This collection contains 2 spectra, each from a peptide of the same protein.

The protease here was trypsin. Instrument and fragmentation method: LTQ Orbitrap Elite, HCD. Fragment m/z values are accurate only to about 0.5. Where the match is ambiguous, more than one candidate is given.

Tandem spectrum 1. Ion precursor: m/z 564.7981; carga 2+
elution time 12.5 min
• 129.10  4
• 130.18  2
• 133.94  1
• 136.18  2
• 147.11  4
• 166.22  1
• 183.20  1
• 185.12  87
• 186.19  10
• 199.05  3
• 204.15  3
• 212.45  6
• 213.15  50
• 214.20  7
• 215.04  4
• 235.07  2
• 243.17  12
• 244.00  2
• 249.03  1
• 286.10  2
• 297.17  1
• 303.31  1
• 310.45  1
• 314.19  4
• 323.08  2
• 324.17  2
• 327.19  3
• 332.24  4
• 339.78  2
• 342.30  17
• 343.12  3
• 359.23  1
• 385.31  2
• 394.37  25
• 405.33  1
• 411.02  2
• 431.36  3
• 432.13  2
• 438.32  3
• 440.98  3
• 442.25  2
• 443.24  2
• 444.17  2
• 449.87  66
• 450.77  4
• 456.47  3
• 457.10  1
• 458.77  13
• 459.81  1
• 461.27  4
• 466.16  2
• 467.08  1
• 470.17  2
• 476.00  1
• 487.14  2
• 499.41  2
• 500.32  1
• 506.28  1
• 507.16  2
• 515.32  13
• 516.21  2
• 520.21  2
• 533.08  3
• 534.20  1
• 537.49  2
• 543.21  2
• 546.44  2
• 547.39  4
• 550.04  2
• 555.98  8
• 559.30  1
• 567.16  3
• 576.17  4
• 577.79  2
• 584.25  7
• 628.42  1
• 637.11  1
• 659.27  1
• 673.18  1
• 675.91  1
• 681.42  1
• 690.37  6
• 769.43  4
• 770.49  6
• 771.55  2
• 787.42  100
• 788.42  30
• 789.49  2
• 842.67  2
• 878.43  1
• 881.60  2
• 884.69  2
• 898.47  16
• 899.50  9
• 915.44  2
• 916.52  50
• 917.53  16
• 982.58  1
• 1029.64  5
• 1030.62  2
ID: VIEPNDEKGK, 0.99
Assignments: 129.10 [y1-H2O], 147.11 [y1], 185.12 [a2], 204.15 [y2], 213.15 [b2], 332.24 [y3], 342.30 [b3], 394.37 [y7++], 444.17 [y4-NH3], 449.87 [y8-H2O++], 458.77 [y8++], 461.27 [y4], 515.32 [y9++], 555.98 [prec-H2O++], 690.37 [y6], 787.42 [y7], 788.42 [y7 M+1], 898.47 [y8-H2O], 899.50 [y8-H2O M+1], 916.52 [y8], 917.53 [y8 M+1], 1029.64 [y9], 1030.62 [y9 M+1]

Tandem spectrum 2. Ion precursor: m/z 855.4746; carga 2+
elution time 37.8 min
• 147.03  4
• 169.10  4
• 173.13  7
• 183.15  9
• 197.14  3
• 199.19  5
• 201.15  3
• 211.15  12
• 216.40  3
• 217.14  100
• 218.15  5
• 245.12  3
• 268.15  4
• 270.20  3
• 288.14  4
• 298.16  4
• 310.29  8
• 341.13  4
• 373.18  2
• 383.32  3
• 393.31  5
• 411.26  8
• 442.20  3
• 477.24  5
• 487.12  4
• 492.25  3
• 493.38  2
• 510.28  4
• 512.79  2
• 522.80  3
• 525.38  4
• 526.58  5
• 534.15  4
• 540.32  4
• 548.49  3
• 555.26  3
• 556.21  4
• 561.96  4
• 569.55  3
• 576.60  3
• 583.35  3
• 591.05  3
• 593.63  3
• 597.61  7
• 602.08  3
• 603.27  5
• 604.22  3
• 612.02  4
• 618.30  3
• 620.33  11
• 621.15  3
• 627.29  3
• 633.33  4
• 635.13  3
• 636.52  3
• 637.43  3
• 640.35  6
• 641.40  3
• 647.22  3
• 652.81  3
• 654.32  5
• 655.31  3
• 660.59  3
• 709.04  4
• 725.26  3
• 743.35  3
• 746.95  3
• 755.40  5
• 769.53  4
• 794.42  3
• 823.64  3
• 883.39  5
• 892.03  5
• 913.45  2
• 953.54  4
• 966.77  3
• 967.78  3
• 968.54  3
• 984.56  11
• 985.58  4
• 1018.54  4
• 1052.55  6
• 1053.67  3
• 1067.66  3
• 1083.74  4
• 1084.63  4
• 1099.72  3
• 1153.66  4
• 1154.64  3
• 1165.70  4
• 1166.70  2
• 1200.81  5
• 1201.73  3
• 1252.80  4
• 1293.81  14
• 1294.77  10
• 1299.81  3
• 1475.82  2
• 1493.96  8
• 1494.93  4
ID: SLPLVTNDKGQVLGAPT, 0.99
Assignments: 173.13 [a2], 183.15 [b2-H2O], 199.19 [y2-H2O], 201.15 [b2], 217.14 [y2], 288.14 [y3], 298.16 [b3], 383.32 [a4], 393.31 [b4-H2O], 411.26 [b4], 510.28 [b5], 583.35 [a6], 1099.72 [y11], 1153.66 [b11], 1154.64 [b11 M+1], 1200.81 [y12], 1201.73 [y12 M+1], 1252.80 [b12], 1299.81 [y13], 1475.82 [b15-H2O], 1493.96 [b15], 1494.93 [b15 M+1]

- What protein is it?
  Extracellular solute-binding protein family 1 (Ccel_2112, B8I424, Ruminiclostridium cellulolyticum).

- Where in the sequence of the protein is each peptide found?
  SLPLVTNDKGQVLGAPT (153-169), VIEPNDEKGK (300-309).

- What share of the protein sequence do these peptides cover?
  27 of 449 residues; coverage 6%.